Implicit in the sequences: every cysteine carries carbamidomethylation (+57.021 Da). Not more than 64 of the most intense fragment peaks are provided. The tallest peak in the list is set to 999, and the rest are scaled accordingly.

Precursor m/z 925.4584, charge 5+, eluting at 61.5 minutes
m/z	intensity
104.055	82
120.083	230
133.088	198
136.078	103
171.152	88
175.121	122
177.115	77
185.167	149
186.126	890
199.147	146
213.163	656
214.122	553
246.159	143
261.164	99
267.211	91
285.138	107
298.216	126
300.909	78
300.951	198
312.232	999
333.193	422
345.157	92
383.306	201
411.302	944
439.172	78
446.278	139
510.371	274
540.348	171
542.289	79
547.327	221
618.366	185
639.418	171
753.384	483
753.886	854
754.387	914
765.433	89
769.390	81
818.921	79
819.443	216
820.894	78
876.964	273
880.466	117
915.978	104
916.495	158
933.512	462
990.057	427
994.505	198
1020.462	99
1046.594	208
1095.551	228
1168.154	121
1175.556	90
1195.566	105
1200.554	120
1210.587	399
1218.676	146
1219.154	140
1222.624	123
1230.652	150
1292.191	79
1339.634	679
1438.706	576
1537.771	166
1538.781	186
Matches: {"NVMDGYFDNSGYHLNVNVFTNELLLDAQAHPEKYPNLTIR picked at isotope +1": 0.15, "NVMDGYFDNSGYHLNVNVFTN(deam)ELLLDAQAHPEKYPNLTIR": 0.15, "NVMDGYFDNSGYHLN(deam)VNVFTNELLLDAQAHPEKYPNLTIR": 0.10, "NVMDGYFDN(deam)SGYHLNVNVFTNELLLDAQAHPEKYPNLTIR": 0.10, "anything else": 0.50}
Observed mass: 4622.256 Da (M+1 peak)
Marked peaks for the first candidate: 104.06 (immonium M), 120.08 (immonium F), 136.08 (immonium Y), 175.12 (y1), 186.13 (a2), 214.12 (b2), 345.16 (b3), 819.44 (y14 2+), 876.96 (y15 2+), 933.51 (y16 2+), 990.06 (y17 2+), 1020.46 (b18 2+), 1046.59 (y18 2+), 1168.15 (y20 2+), 1218.68 (y21 2+), 1292.19 (y22 2+)

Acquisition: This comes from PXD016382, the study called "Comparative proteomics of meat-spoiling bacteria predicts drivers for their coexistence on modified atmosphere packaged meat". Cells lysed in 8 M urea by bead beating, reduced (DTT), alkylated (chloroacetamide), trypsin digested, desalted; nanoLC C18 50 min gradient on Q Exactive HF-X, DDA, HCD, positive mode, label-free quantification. Digestion was done with trypsin. Measured on Q Exactive HF-X (HCD).